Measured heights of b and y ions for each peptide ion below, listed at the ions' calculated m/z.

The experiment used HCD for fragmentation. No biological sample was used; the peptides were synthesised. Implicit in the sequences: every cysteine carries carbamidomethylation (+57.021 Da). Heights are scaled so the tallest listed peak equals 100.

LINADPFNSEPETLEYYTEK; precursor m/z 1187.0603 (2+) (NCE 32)
147.11 8 y1
227.18 39 b2
276.16 10 y2
341.22 48 b3
377.20 29 y3
412.26 12 b4
527.28 25 b5
540.27 33 y4
624.34 2 b6
636.80 3 y10++
703.33 43 y5
771.40 4 b7
832.37 26 y6
923.92 6 y15++
945.46 12 y7
972.48 3 b9
981.44 3 y16++
1046.50 16 y8
1101.52 3 b10
1175.55 3 y9
1272.60 100 y10
1401.64 12 y11
1488.67 19 y12
1602.72 11 y13
1749.79 3 y14
1846.84 15 y15

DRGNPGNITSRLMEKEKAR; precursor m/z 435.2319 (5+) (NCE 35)
175.12 61 y1
187.63 1 y3++
222.10 2 b4++
246.16 13 y2
252.15 2 y4++
254.15 2 y6+++
270.63 5 b5++
272.14 9 b2
299.14 12 b6++
316.20 9 y5++
329.16 10 b3
356.16 2 b7++
374.25 21 y3
380.72 3 y6++
412.70 2 b8++
416.57 8 y10+++
443.20 100 b4
446.24 5 y7++
450.25 46 y11+++
487.95 23 y12+++
502.78 4 y8++
503.29 32 y4
525.96 13 y13+++
544.97 15 y14+++
577.32 6 y15+++
597.27 10 b6
624.35 21 y10++
631.39 9 y5
674.87 75 y11++
711.32 5 b7
731.41 10 y12++
760.43 5 y6
816.95 3 y14++

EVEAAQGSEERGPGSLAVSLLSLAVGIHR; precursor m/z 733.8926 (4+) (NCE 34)
175.12 27 y1
229.12 42 b2
312.18 11 y2
358.16 16 b3
383.24 8 y7++
425.26 7 y3
426.76 10 y8++
429.20 8 b4
482.28 48 y4
483.30 22 y9++
500.24 9 b5
581.35 39 y5
583.36 11 y11++
652.39 69 y6
765.47 49 y7
769.09 8 y23+++
835.46 16 y25+++
852.51 100 y8
965.59 60 y9
1078.67 11 y10
1165.71 22 y11

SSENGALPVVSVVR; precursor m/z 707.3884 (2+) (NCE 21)
175.07 2 b2
175.12 2 y1
274.19 2 y2
304.11 3 b3
373.26 2 y3
378.24 1 y7++
418.16 5 b4
434.78 1 y8++
460.29 9 y4
475.18 3 b5
546.22 8 b6
555.84 2 y11++
559.36 4 y5
620.36 4 y12++
658.42 1 y6
659.30 21 b7
663.87 1 y13++
755.48 100 y7
855.42 1 b9
868.56 26 y8
939.60 6 y9
954.49 3 b10
996.62 10 y10
1041.52 1 b11
1110.66 6 y11
1140.59 1 b12
1239.66 1 b13

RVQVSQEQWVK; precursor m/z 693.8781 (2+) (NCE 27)
147.11 53 y1
246.18 47 y2
256.18 3 b2
349.70 1 b6++
384.24 7 b3
414.22 16 b7++
432.26 25 y3
478.25 17 b8++
483.30 18 b4
560.32 16 y4
570.34 8 b5
571.29 52 b9++
620.83 13 b10++
698.39 19 b6
817.42 2 y6
827.44 37 b7
904.45 7 y7
955.50 100 b8
1131.58 1 y9
1141.57 56 b9
1230.65 2 y10
1240.64 46 b10

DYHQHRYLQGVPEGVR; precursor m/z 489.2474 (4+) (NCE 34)
175.12 20 y1
274.19 1 y2
279.16 68 y5++
331.21 27 y3
414.53 6 b9+++
416.16 9 b3
419.19 12 b6++
433.54 4 b10+++
460.25 27 y4
500.72 21 b7++
544.22 4 b4
557.30 100 y5
559.30 4 y10++
621.29 23 b9++
649.80 67 b10++
699.34 5 b11++
837.38 2 b6
954.54 1 y9
1113.52 1 b8
1298.60 1 b10

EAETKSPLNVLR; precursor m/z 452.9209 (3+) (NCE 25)
175.12 6 y1
194.14 2 y3++
201.09 5 b2
251.16 3 y4++
288.20 21 y2
307.70 1 y5++
330.13 1 b3
356.23 6 y6++
372.18 1 b7++
387.27 24 y3
399.75 3 y7++
428.72 1 b8++
431.18 1 b4
463.79 12 y8++
501.31 100 y4
514.32 18 y9++
535.28 1 b10++
559.27 1 b5
578.84 13 y10++
614.36 5 y11++
614.40 6 y5
646.30 1 b6
711.45 11 y6
743.36 1 b7
798.48 10 y7
856.44 1 b8
926.58 1 y8
970.48 1 b9

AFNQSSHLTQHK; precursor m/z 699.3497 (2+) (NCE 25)
147.11 19 y1
284.17 66 y2
513.28 33 y4
590.30 100 y10++
626.30 63 b11++
663.83 19 y11++
763.42 23 y6
850.45 28 y7
885.42 26 b8
937.48 76 y8
1114.53 65 b10

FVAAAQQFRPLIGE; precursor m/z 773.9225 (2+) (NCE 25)
148.06 7 y1
205.08 21 y2
247.14 100 b2
318.18 95 b3
389.22 58 b4
416.24 1 y7++
431.25 1 y4
460.26 41 b5
510.27 16 b9++
528.30 96 y5
544.30 6 y9++
558.80 9 b10++
579.82 9 y10++
588.31 22 b6
615.34 51 y11++
615.34 51 b11++
650.85 25 y12++
671.89 41 b12++
684.40 64 y6
700.39 14 y13++
700.40 14 b13++
716.37 24 b7
831.47 74 y7
863.44 15 b8
959.53 62 y8
1019.54 77 b9
1087.59 74 y9
1158.63 69 y10
1229.66 65 y11
1229.68 65 b11
1300.70 66 y12
1342.76 5 b12
1399.77 2 y13
1399.78 2 b13

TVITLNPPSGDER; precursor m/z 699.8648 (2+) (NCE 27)
175.12 1 y1
201.12 18 b2
304.16 8 y2
314.21 9 b3
330.65 1 y6++
379.18 7 y7++
415.26 13 b4
436.20 2 y8++
476.21 1 y4
492.74 1 y9++
528.34 5 b5
543.26 1 y10++
563.24 1 y5
599.81 4 y11++
642.38 7 b6
660.29 8 y6
739.43 1 b7
757.35 100 y7
871.39 42 y8
984.47 10 y9
1085.52 14 y10
1198.61 5 y11

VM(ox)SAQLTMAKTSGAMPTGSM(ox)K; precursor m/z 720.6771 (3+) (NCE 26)
147.11 11 y1
247.11 20 b2
334.14 12 b3
606.29 8 y12++
636.30 51 y6
707.33 8 y14++
757.85 24 y15++
767.34 9 y7
814.40 16 y16++
838.38 19 y8
878.41 20 b8
878.43 20 y17++
895.40 9 y9
913.94 21 y18++
949.45 9 b9
957.46 100 y19++
982.43 10 y10
1030.98 10 y20++
1083.48 11 y11

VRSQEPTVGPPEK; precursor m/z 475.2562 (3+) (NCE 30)
147.11 13 y1
172.11 1 b3++
235.63 6 y4++
236.14 4 b4++
256.18 6 b2
264.14 3 y5++
276.16 3 y2
300.66 9 b5++
313.68 3 y6++
343.21 2 b3
349.19 7 b6++
364.20 1 y7++
373.21 19 y3
399.71 7 b7++
412.73 22 y8++
470.26 47 y4
471.27 49 b4
477.75 1 b9++
527.28 100 y5
600.31 100 b5
626.35 47 y6
662.85 1 y12++
697.36 2 b6
727.40 22 y7
798.41 20 b7
824.45 21 y8
897.48 2 b8
954.50 2 b9